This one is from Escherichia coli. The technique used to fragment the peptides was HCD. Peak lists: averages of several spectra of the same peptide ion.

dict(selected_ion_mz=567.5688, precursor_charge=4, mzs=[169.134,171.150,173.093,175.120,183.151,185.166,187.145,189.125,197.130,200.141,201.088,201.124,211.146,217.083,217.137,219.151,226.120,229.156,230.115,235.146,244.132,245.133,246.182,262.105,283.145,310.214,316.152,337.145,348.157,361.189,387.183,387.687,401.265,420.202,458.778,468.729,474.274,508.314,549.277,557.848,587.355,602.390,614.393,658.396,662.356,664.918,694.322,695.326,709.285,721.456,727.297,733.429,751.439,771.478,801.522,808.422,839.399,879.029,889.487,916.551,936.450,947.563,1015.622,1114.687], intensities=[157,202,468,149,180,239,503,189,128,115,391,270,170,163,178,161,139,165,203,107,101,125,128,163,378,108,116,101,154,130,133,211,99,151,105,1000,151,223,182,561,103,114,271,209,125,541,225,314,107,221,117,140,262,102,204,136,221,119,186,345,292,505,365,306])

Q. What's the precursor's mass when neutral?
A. 2266.246 Da, obtained as 4 × (m/z − 1.00728).

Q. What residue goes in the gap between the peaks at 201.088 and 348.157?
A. The observed gap, 147.069, agrees with the residue mass of phenylalanine (F), 147.068.

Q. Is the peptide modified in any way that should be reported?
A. No.

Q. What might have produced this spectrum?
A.
* AEFYSEVLTIVVDGKEIKVK (99%)

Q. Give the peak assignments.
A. a2 (173.093), b2 (201.088), y2-NH3 (229.156), y2 (246.182), int. SEV (316.152), b3 (348.157), y7(2+) (401.265), y8(2+) (458.778), y9(2+) (508.314), y10(2+) (557.848), y11(2+) (614.393), y12(2+) (664.918), b6-H2O (709.285), y13(2+) (721.456), b6 (727.297), y7 (801.522), y16(2+) (879.029), y8 (916.551), y9 (1015.622), y10 (1114.687)

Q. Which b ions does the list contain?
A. b2, b3 and b6.

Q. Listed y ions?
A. y2, y7, y8, y9, y10, y11, y12, y13 and y16.

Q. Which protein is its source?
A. Large ribosomal subunit protein bL25 (rplY, P68919), residues 54 to 73.

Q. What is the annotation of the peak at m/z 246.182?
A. At m/z 246.182 the ion is y2, which denotes the last 2 residues (VK), charge 1+.